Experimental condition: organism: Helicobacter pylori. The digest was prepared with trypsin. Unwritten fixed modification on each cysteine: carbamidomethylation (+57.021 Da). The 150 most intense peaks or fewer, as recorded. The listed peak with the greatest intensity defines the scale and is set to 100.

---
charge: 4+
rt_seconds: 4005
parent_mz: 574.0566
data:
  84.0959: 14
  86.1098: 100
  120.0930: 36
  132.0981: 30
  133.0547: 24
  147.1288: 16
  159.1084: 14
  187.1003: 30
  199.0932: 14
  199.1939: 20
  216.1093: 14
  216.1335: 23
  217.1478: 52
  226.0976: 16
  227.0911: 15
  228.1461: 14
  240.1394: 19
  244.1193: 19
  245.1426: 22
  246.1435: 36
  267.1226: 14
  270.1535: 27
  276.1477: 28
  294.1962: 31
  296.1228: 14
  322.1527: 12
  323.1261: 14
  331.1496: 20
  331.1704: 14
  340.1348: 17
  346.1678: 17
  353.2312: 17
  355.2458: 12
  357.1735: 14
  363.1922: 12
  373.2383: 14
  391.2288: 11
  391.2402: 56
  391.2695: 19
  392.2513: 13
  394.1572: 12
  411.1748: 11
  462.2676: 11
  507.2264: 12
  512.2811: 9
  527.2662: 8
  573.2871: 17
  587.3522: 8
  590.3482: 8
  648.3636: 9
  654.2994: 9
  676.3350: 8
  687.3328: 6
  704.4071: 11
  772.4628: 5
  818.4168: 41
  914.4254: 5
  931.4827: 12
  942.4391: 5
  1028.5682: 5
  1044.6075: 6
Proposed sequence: GWFQSSLLIGCILNNQAPFK - tentative; else GWFQSSLLLGCILNNQAPFK - tentative
The sequence fits with Ile and with Leu.
Identified fragments under the best match:
391.2288	y3
462.2676	y4
590.3482	y5
818.4168	y7
931.4827	y8
1044.6075	y9
687.3328	y6-NH3
226.0976	b2-H2O
216.1093	a2
363.1922	a3